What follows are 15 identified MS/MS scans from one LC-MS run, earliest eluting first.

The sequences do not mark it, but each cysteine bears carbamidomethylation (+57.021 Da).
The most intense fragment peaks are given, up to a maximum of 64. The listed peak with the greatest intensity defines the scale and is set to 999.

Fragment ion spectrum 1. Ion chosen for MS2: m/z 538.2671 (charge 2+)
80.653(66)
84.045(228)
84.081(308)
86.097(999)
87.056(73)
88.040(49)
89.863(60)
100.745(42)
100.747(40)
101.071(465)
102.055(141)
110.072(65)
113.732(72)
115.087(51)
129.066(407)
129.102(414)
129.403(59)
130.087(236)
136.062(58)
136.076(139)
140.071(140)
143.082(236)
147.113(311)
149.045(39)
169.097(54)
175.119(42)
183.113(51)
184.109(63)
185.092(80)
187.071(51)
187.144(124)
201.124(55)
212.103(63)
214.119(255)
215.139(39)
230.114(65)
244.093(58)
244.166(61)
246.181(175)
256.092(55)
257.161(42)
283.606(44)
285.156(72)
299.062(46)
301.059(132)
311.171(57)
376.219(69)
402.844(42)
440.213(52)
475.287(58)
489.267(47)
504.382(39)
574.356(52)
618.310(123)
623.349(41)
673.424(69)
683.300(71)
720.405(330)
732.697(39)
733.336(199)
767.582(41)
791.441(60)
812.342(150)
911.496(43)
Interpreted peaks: y_1 +K 147.11 | y_2 +V 246.18 | y_4 +NE 489.27 | y_5 +E 618.31 | y_6 +D 733.34 | b_2 +QT 230.11 | y_1-18 129.10 | y_1-17 130.09 | b_2-18 212.10 | b_4-18 440.21 | b_6-18 683.30 | b_7-18 812.34 | a_1 101.07 | Imm-E-18 84.05 | Imm-K-17 84.08 | Imm-L/I 86.10 | Imm-N 87.06 | Imm-D 88.04 | Imm-E 102.06
Candidate sequences:
- QTLDENEVK: high
Mods: none
Precursor error: +0.3 ppm
Likely co-fragmented peptide: GADSAVVVTQK (2+), giving b_2 129.07 | b_3 244.09 | y_3 376.22 | y_4 475.29 | y_5 574.36 | y_6 673.42

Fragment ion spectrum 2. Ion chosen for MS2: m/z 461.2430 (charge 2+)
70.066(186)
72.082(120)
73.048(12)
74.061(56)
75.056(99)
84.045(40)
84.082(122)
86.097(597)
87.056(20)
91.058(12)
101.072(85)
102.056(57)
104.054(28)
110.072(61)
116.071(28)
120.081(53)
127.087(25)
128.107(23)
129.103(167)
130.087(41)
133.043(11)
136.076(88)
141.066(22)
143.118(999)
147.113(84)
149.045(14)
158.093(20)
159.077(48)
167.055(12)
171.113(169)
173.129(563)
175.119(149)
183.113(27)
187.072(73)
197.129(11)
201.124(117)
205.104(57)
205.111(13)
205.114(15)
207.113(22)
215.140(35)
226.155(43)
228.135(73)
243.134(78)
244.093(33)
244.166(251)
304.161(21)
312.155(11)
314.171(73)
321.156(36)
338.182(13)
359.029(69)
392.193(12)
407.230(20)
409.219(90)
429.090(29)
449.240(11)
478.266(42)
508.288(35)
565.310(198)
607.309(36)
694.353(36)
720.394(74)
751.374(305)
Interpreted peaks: y_1 +R 175.12 | y_2 +Y 338.18 | y_3 +A 409.22 | y_4 +V 508.29 | y_5 +G 565.31 | y_6 +E 694.35 | y_7 +G 751.37 | b_2 +GI 171.11 | b_3 +G 228.14 | y_1-17 158.09 | y_2-17 321.16 | y_3-17 392.19 | a_2 143.12 | int(GE-28) 159.08 | int(GE) 187.07 | int(GEG) 244.09 | Imm-V 72.08 | Imm-E-18 84.05 | Imm-L/I 86.10 | Imm-E 102.06 | Imm-Y 136.08
Candidate sequences:
- GIGEGVAYR: high
Mods: none
Precursor error: -0.1 ppm

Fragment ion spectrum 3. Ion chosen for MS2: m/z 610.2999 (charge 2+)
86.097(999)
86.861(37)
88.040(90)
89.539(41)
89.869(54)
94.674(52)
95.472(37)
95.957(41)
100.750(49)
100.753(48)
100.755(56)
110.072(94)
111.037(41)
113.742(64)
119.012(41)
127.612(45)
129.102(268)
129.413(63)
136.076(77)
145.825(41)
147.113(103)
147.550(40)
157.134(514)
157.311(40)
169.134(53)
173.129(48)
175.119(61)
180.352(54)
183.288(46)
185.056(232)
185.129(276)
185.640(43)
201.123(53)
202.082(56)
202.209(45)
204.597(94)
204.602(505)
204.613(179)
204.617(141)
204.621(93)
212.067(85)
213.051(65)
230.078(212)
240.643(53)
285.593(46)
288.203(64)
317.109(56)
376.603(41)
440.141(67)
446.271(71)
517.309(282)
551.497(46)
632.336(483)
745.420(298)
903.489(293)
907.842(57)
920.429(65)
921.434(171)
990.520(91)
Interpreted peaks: y_1 +R 175.12 | y_2 +L 288.20 | y_4 +GT 446.27 | y_5 +A 517.31 | y_6 +D 632.34 | y_7 +I 745.42 | y_9 +GT 903.49 | y_10 +S 990.52 | b_2 +DN 230.08 | b_3 +S 317.11 | b_2-18 212.07 | b_2-17 213.05 | a_1 88.04 | a_2 202.08 | Imm-L/I 86.10
Candidate sequences:
- DNSGTIDAGTLR: high
Mods: none
Precursor error: +1.0 ppm

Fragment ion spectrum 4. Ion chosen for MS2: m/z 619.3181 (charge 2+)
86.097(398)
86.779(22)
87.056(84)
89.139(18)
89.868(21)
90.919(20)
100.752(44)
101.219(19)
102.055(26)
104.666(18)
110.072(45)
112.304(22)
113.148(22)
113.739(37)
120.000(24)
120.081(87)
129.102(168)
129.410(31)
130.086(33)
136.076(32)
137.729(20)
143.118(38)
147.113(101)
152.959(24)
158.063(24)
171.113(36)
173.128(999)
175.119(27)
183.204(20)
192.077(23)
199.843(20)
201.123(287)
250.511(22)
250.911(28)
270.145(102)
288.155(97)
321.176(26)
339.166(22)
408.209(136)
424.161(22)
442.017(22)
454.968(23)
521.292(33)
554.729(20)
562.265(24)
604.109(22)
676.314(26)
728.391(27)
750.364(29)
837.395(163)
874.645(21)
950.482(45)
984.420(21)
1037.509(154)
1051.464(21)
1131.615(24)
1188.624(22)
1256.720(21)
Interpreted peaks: y_1 +K 147.11 | y_3 +SS 321.18 | y_4 +S 408.21 | y_5 +I 521.29 | y_7 +ND 750.36 | y_8 +S 837.40 | y_9 +L 950.48 | y_10 +S 1037.51 | b_2 +SL 201.12 | b_3 +S 288.16 | y_1-18 129.10 | y_1-17 130.09 | b_3-18 270.15 | a_2 173.13 | Imm-L/I 86.10 | Imm-N 87.06
Candidate sequences:
- SLSLSNDISSSK: high
Mods: none
Precursor error: +1.5 ppm

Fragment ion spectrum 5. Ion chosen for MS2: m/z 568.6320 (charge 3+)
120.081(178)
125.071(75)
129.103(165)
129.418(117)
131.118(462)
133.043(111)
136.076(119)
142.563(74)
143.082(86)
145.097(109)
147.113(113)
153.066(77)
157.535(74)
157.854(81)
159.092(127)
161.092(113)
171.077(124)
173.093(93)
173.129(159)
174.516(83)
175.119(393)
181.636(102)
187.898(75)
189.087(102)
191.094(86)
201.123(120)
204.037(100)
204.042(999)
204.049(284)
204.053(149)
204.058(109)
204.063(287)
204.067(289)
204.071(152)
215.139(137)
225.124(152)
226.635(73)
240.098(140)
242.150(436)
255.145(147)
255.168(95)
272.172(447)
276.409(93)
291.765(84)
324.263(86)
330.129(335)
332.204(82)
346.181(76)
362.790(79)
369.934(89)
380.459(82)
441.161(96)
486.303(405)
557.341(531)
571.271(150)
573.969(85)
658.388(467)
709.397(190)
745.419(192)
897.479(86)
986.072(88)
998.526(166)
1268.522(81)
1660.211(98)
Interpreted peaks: y_1 +R 175.12 | y_2 +P 272.17 | y_4 +TI 486.30 | y_5 +A 557.34 | y_6 +T 658.39 | y_7 +S 745.42 | b_2 +LQ 242.15 | b_5 +DDV 571.27 | y_2-17 255.15 | b_2-17 225.12 | int(DDV) 330.13
Candidate sequences:
- LQDDVVTSTSTATIPR: high
Mods: none
Precursor error: +0.3 ppm

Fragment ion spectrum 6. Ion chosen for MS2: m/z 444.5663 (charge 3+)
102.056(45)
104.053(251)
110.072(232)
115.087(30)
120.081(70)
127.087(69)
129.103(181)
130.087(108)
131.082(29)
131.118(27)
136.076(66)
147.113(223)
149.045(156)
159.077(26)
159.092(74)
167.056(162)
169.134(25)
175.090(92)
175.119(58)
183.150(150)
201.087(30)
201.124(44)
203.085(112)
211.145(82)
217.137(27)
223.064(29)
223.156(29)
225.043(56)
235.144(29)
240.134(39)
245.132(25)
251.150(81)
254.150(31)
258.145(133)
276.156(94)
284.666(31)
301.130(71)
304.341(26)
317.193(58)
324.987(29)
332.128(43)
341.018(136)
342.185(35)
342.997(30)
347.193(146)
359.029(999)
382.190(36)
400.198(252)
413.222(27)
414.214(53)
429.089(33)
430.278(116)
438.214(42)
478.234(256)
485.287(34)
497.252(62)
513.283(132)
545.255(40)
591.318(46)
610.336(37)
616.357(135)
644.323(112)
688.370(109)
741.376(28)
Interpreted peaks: y_1 +K 147.11 | y_2 +E 276.16 | y_3 +A 347.19 | y_4 +M 478.23 | y_5 +I 591.32 | y_6 +P 688.37 | b_3 +VYH 400.20 | b_4 +L 513.28 | b_5 +M 644.32 | b_6 +P 741.38 | y_1-18 129.10 | y_1-17 130.09 | y_2-18 258.15 | b_2-18 245.13 | b_3-18 382.19 | a_2 235.14 | a_4 485.29 | int(MAE) 332.13 | int(LMP) 342.19 | int(PIMA) 413.22 | int(YHL) 414.21 | int(YHLM) 545.26 | Imm-E 102.06 | Imm-M 104.05 | Imm-H 110.07 | Imm-Y 136.08
Candidate sequences:
- VYHLMPIMAEK: high
Mods: none
Precursor error: -0.5 ppm

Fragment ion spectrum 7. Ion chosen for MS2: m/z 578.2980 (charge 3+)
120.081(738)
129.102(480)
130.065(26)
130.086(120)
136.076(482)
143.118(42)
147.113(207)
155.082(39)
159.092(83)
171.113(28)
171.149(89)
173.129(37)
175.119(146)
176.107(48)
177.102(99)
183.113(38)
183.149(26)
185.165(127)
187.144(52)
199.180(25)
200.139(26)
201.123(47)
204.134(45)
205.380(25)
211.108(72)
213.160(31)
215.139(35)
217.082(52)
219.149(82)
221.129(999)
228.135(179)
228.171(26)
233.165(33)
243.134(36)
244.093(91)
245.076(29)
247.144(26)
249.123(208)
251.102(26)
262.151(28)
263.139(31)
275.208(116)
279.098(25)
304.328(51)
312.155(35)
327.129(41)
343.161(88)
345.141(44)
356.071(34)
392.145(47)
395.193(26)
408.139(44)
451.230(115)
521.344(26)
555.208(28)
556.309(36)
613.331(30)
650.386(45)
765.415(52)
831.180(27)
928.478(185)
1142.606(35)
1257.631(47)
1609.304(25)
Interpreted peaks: y_1 +K 147.11 | y_2 +K 275.21 | y_4 +FV 521.34 | y_5 +E 650.39 | y_6 +D 765.42 | y_7 +Y 928.48 | y_9 +TI 1142.61 | y_10 +D 1257.63 | b_2 +TF 249.12 | y_1-18 129.10 | y_1-17 130.09 | a_2 221.13 | int(TI-28) 187.14 | int(VQ-28) 200.14 | int(TI) 215.14 | int(DT) 217.08 | int(FV-28) 219.15 | int(VQ) 228.14 | int(VK) 228.17 | int(QD) 244.09 | int(DE) 245.08 | int(FV) 247.14 | int(YD-28) 251.10 | int(YD) 279.10 | int(QDT-18) 327.13 | int(VQD) 343.16 | int(QDT) 345.14 | int(DEF) 392.15 | int(YDE) 408.14 | int(YDEF) 555.21 | Imm-F 120.08 | Imm-Y 136.08
Candidate sequences:
- TFVQDTIYDEFVKK: high
Mods: none
Precursor error: +0.1 ppm

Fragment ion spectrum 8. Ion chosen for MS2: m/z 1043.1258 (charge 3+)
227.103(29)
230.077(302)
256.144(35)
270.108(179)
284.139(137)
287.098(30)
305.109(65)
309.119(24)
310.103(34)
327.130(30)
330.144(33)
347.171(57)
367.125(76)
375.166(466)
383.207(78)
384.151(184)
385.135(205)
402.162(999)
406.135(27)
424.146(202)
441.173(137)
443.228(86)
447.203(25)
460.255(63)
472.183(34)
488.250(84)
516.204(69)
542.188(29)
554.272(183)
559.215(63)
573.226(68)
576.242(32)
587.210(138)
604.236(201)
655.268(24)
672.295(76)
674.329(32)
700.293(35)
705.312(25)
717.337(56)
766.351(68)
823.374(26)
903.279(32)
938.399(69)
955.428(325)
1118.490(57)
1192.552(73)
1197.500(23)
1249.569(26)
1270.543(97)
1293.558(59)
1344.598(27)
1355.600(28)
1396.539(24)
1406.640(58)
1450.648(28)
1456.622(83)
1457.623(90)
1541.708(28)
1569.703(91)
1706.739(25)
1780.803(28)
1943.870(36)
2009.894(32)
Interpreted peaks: y_3 +DGN 305.11 | y_4 +P 402.16 | y_5 +N 516.20 | y_6 +G 573.23 | y_7 +V 672.30 | y_9 +PW 955.43 | y_10 +Y 1118.49 | y_15 1706.74 | b_2 +DN 230.08 | b_3 +P 327.13 | b_4 +N 441.17 | b_5 +Y 604.24 | y_3-18 287.10 | y_4-18 384.15 | y_4-17 385.14 | y_7-17 655.27 | y_9-17 938.40 | b_3-18 309.12 | b_3-17 310.10 | b_4-17 424.15 | b_5-17 587.21 | b_6-17 700.29 | a_5 576.24 | int(PW-28) 256.14 | int(PDG) 270.11 | int(PW) 284.14 | int(PNY) 375.17 | int(PWV) 383.21 | int(YPW) 447.20 | int(PNYL) 488.25 | int(PWVGN) 554.27 | int(PNYLW) 674.33
Candidate sequences:
- DNPNYLWTCTRPCPPHYPWVGNPDGN: fairly high
Mods: only the fixed ones
Precursor error: +1.7 ppm

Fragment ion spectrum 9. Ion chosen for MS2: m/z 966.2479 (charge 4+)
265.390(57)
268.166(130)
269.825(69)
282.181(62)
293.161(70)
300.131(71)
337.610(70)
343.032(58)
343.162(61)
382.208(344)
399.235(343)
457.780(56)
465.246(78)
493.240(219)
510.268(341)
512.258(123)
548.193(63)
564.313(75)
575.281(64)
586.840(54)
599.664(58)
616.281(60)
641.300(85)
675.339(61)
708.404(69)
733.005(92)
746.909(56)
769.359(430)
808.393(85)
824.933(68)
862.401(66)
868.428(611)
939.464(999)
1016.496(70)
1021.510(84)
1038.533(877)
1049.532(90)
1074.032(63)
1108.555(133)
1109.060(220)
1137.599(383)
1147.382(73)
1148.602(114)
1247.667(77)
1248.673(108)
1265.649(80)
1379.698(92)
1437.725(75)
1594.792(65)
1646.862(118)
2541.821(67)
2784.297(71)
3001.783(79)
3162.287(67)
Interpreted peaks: y_4 512.26 | y_5 +E 641.30 | y_6 +Q 769.36 | y_7 +V 868.43 | y_8 +A 939.46 | y_9 +V 1038.53 | y_10 +V 1137.60 | y_11 +Q 1265.65 | y_12 +N 1379.70 | y_15 +PLG 1646.86 | b_3 +DLN 343.16 | b_7 808.39 | b_9 +LQ 1049.53 | b_10 +V 1148.60 | b_11 +V 1247.67 | b_18^2+ 1016.50 | b_20^2+ +LA 1108.56 | y_9-17 1021.51 | int(PLG) 268.17 | int(LAP) 282.18 | int(GNQ) 300.13 | int(PLGN) 382.21 | int(PLGNQ) 510.27 | b_20^2+ iso1 1109.06 | b_11 iso1 1248.67
Candidate sequences:
- DLNSLHQLQVVHQGFEADLAPLGNQVVAVQEEAHR: fairly high
Mods: none
Precursor error: +1.7 ppm

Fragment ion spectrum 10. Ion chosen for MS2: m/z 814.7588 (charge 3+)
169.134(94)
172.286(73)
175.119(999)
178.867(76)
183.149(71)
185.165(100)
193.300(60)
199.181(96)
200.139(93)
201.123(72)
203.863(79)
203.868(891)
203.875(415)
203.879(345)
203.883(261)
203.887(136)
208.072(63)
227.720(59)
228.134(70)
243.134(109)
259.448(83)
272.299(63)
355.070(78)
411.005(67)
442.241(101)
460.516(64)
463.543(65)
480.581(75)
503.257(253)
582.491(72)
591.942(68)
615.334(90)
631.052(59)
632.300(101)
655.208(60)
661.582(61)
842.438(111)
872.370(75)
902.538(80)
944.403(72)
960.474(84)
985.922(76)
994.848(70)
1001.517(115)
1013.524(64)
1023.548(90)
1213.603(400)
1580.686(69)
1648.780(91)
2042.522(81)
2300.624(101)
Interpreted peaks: y_1 +R 175.12 | y_4 +QAE 503.26 | y_5 +E 632.30 | y_8 +SQL 960.47 | y_10^2+ +LR 615.33 | b_4 442.24 | b_8 842.44 | b_11 +LEE 1213.60
Candidate sequences:
- RVGEIASELEELRSQLEQAER: fairly high
Mods: none
Precursor error: +1.4 ppm

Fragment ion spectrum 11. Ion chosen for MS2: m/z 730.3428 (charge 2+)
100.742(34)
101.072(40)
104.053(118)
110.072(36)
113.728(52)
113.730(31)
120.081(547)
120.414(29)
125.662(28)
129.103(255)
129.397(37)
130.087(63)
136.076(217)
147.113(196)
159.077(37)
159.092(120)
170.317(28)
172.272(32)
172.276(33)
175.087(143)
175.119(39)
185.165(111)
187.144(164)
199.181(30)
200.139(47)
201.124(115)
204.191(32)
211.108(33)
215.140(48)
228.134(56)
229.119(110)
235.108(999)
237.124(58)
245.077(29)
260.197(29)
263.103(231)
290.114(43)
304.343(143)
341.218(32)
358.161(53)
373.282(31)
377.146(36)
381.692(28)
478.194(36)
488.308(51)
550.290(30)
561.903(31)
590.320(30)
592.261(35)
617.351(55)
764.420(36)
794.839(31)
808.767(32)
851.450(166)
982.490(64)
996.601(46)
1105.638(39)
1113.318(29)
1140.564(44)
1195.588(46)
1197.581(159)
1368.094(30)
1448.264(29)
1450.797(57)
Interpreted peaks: y_1 +K 147.11 | y_2 +L 260.20 | y_3 +L 373.28 | y_4 +D 488.31 | y_5 +E 617.35 | y_6 +F 764.42 | y_7 +S 851.45 | y_8 +M 982.49 | y_10 +GT 1140.56 | y_11 +G 1197.58 | b_2 +DF 263.10 | b_4 +GG 377.15 | b_5 +T 478.19 | y_1-18 129.10 | y_1-17 130.09 | a_2 235.11 | int(GT) 159.08 | int(DL-28) 201.12 | int(DL) 229.12 | int(ED) 245.08 | int(EDL) 358.16 | Imm-M 104.05 | Imm-F 120.08
Candidate sequences:
- DFGGTMSFEDLLK: high
Mods: none
Precursor error: +0.7 ppm

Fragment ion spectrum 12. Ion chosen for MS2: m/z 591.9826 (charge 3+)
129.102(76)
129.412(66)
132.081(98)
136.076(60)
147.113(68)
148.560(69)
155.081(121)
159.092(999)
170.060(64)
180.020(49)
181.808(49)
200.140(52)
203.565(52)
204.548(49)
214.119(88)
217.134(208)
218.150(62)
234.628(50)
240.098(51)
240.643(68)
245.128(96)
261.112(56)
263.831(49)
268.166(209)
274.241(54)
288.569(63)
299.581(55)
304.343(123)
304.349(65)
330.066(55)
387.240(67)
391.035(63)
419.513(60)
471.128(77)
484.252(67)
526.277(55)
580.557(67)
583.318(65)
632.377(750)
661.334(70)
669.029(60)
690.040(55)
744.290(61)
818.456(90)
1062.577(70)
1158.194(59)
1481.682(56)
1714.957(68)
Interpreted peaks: y_1 +K 147.11 | y_2 +A 218.15 | y_5^2+ +GLF 268.17 | y_6 +P 632.38 | y_7 +W 818.46 | y_9 +PF 1062.58 | b_5 484.25 | b_6 +V 583.32 | y_1-18 129.10 | y_2-18 200.14 | int(PG) 155.08 | int(VN) 214.12 | int(PF-28) 217.13 | int(PF) 245.13 | Imm-W 159.09
Candidate sequences:
- AAQVNVEPFWPGLFAK: high
Mods: none
Precursor error: +0.6 ppm

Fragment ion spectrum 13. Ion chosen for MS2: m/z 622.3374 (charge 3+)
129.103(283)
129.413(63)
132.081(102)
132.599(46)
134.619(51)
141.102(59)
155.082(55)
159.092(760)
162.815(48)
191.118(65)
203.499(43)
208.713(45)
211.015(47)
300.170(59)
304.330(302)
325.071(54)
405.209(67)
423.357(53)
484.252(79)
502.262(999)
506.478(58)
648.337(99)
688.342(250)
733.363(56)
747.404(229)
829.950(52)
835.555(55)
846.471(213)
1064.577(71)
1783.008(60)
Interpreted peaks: y_4 405.21 | y_5 +P 502.26 | y_6 +W 688.34 | b_6 648.34 | b_7 +V 747.40 | b_8 +V 846.47 | b_10 +FA 1064.58 | y_1-18 129.10 | y_5-18 484.25 | int(PG) 155.08 | int(LW) 300.17 | Imm-W 159.09
Candidate sequences:
- KFTVGDVVFALWPGSNK: fairly high
Mods: none
Precursor error: +1.1 ppm

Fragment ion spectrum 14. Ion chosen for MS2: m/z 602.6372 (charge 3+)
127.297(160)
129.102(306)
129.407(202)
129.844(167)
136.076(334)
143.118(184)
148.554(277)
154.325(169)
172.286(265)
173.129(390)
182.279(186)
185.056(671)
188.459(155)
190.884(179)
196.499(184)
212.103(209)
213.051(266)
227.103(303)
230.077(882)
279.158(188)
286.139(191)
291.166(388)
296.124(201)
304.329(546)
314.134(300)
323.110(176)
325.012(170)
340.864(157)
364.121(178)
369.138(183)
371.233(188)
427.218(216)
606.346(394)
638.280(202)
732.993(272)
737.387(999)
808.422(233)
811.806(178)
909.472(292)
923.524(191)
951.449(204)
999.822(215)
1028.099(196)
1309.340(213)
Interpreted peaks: y_3 +GSK 291.17 | y_6 +TTL 606.35 | y_7 +M 737.39 | y_8 +A 808.42 | y_9 +T 909.47 | b_2 +DN 230.08 | y_1-18 129.10 | b_2-17 213.05 | b_6-18 638.28 | int(PES-18) 296.12 | int(PES) 314.13 | int(PESL) 427.22
Candidate sequences:
- DNPESLIQTAMTTLGSK: fairly high
Mods: none
Precursor error: +1.2 ppm

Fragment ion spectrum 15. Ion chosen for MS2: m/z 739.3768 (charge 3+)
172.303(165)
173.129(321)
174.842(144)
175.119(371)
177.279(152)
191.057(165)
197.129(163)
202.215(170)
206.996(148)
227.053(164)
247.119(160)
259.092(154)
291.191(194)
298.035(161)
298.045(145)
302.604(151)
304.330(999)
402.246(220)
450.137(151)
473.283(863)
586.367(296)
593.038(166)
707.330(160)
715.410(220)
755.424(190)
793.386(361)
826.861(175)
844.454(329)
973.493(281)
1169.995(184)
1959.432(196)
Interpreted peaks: y_1 +R 175.12 | y_3 +NL 402.25 | y_4 +A 473.28 | y_5 +L 586.37 | y_6 +E 715.41 | y_7 +E 844.45 | y_8 +E 973.49 | b_7 755.42 | a_2 173.13 | int(EE) 259.09
Candidate sequences:
- TVEQALLEVMEEEELANLR: fairly high
Mods: none
Precursor error: +2.0 ppm

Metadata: Digested with trypsin. Instrument | Q Exactive.